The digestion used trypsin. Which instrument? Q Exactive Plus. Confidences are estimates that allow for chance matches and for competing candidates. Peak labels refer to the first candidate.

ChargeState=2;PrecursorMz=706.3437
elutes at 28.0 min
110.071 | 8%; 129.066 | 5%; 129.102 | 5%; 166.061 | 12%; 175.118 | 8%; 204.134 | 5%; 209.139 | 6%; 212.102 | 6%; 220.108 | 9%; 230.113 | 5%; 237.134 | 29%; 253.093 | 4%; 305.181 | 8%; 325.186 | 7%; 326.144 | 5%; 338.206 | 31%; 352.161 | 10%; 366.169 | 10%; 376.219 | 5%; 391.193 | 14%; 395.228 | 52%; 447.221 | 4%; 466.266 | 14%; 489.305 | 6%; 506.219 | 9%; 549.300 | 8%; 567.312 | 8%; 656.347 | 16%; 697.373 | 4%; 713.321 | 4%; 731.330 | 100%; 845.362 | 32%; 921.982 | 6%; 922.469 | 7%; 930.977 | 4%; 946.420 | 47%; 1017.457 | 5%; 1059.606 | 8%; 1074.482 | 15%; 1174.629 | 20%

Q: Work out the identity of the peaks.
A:
| m/z | ion |
|---|---|
| 175.118 | y1 +R |
| 391.193 | y3 +SE |
| 506.219 | y4 +D |
| 731.330 | y6 +PQ |
| 366.169 | y6²⁺ |
| 946.420 | y8 +TN |
| 1017.457 | y9 +A |
| 1074.482 | y10 +G |
| 338.206 | b3 +[-17.0265]-QIL |
| 395.228 | b4 +G |
| 466.266 | b5 +A |
| 567.312 | b6 +T |
| 713.321 | y6-H2O |
| 549.300 | b6-H2O |
| 129.066 | internal GA |
| 212.102 | internal NP |
| 230.113 | internal GAT |

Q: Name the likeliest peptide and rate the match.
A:
1) [-17.0265]-QILGATNPQDSER, secure, 99%
Probably co-isolated: VHDTIQLDIATGK [z=2] - y2 204.134, b2 237.134, y3 305.181, b3 352.161, y4 376.219, y5 489.305, y10 1059.606, y11 1174.629